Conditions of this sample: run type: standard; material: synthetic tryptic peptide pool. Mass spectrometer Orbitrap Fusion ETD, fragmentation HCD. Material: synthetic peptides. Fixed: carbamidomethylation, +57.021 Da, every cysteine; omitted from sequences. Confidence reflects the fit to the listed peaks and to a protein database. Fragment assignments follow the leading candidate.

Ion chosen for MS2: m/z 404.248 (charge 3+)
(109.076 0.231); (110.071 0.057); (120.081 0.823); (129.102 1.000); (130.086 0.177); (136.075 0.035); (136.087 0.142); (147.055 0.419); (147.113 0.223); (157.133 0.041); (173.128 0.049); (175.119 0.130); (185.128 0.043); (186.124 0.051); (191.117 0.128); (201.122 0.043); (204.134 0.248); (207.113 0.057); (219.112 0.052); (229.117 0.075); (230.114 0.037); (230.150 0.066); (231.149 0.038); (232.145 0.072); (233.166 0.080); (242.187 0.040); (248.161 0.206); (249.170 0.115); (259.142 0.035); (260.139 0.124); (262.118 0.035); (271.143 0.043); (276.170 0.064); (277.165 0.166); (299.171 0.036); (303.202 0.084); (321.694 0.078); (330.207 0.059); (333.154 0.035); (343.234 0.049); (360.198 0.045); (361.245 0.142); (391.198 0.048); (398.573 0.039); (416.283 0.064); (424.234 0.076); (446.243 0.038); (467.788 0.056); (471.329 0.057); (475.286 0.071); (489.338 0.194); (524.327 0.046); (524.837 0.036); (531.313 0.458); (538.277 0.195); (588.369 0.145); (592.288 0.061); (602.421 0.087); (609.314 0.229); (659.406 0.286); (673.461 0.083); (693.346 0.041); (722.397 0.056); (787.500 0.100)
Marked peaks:
mz,ion
147.11,y1
248.16,y2
361.25,y3
489.34,y4
602.42,y5
673.46,y6
787.50,y7
467.79,y8^2
524.33,y9^2
277.17,b2
424.23,b3
538.28,b4
609.31,b5
722.40,b6
129.10,y1-H2O
130.09,y1-NH3
230.15,y2-H2O
343.23,y3-H2O
471.33,y4-H2O
592.29,b5-NH3
136.09,a1
249.17,a2
398.57,precursor-NH3^3
157.13,AI-CO internal
185.13,AI internal
242.19,IK internal
262.12,FN internal
299.17,NAI internal
333.15,FNA internal
446.24,IFNA internal
110.07,immonium H
120.08,immonium F
524.84,y9^2 iso1
Candidate peptides:
#1 [+26.0157]-HIFNAIKITK | 0.80
Neutral mass: 1209.722 Da